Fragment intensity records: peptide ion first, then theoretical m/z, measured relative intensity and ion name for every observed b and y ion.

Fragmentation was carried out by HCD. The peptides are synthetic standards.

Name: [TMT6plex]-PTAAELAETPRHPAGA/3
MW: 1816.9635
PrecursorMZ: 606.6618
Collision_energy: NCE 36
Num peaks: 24
147.0764 2 y2
218.1135 6 y3
315.1663 24 y4
353.1932 6 y7^2
403.7170 5 y8^2
428.2707 4 b2
452.2252 3 y5
468.2383 1 y9^2
499.3078 22 b3
503.7569 3 y10^2
570.3448 33 b4
608.3263 4 y6
683.8801 29 b11^2
699.3875 100 b5
705.3791 38 y7
752.4095 31 b12^2
806.4268 16 y8
812.4716 22 b6
883.5087 9 b7
935.4694 15 y9
1006.5065 14 y10
1012.5513 7 b8
1113.5989 2 b9
1119.5906 2 y11

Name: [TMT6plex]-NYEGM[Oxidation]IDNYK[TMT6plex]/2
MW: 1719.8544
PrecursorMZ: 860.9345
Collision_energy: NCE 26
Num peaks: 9
344.2131 29 b1
376.2757 29 y1
507.2765 14 b2
539.3391 14 y2
636.3190 43 b3
653.3820 100 y3
768.4089 14 y4
1068.4869 43 b7
1085.5498 14 y7

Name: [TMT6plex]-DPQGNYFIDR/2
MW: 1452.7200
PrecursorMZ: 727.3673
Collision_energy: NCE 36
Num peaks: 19
175.1190 38 y1
290.1459 3 y2
345.1971 69 b1
403.2299 2 y3
442.2499 1 b2
550.2984 3 y4
555.2723 3 y9^2
570.3085 6 b3
627.3300 3 b4
713.3617 4 y5
741.3729 17 b5
827.4046 2 y6
884.4261 7 y7
904.4362 13 b6
1012.4847 3 y8
1051.5046 10 b7
1109.5375 100 y9
1164.5887 3 b8
1279.6156 13 b9

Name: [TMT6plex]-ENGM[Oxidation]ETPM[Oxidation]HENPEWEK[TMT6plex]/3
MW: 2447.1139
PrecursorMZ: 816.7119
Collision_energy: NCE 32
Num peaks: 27
359.2128 5 b1
376.2757 22 y1
459.2502 7 y5^2
473.2557 3 b2
505.3183 21 y2
516.2716 1 y6^2
530.2772 4 b3
644.7786 9 b9^2
649.3223 15 y8^2
677.3126 33 b4
691.3976 35 y3
709.2999 19 b10^2
766.3214 23 b11^2
771.3665 12 y10^2
806.3552 14 b5
814.8478 1 b12^2
820.4402 11 y4
821.8903 3 y11^2
879.3690 7 b13^2
886.4116 1 y12^2
907.4029 29 b6
917.4930 100 y5
1004.4556 1 b7
1031.5359 42 y6
1151.4911 9 b8
1160.5785 20 y7
1297.6375 5 y8

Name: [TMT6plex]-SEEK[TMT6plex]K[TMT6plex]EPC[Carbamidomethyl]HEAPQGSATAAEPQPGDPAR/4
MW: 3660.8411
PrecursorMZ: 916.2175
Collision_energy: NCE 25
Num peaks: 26
343.2088 30 y3
419.2143 35 y8^2
612.3100 35 y6
648.0151 5 b10^3
671.6942 15 b11^3
709.9265 5 b6^2
740.3686 5 y7
746.7313 15 b13^3
765.7384 10 b14^3
794.7491 5 b15^3
818.4281 25 b16^3
825.3975 15 y17^2
837.4213 100 y8
852.1107 25 b17^3
875.7897 35 b18^3
899.4688 45 b19^3
942.4830 90 b20^3
966.4639 10 y9
971.5190 10 b10^2
1007.0375 25 b11^2
1017.5201 10 b22^3
1037.5011 20 y10
1107.2205 10 b25^3
1108.5382 10 y11
1209.5858 10 y12
1413.2208 30 b20^2

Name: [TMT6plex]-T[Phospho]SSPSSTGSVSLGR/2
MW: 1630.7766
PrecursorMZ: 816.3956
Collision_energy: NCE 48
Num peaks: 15
175.1190 100 y1
232.1404 27 y2
345.2245 17 y3
411.1842 17 b1
432.2565 28 y4
531.3250 14 y5
585.2483 12 b3
618.3569 9 y6
675.3784 25 y7
776.4261 27 y8
863.4581 14 y9
950.4902 19 y10
1047.5430 29 y11
1134.5750 11 y12
1221.6069 12 y13

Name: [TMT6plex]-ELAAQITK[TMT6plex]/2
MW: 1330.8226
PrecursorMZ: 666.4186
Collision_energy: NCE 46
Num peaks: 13
359.2128 100 b1
376.2757 46 y1
472.2969 50 b2
477.3234 26 y2
543.3340 52 b3
590.4075 12 y3
614.3711 32 b4
718.4661 5 y4
742.4297 25 b5
789.5032 5 y5
855.5137 4 b6
860.5403 2 y6
973.6243 2 y7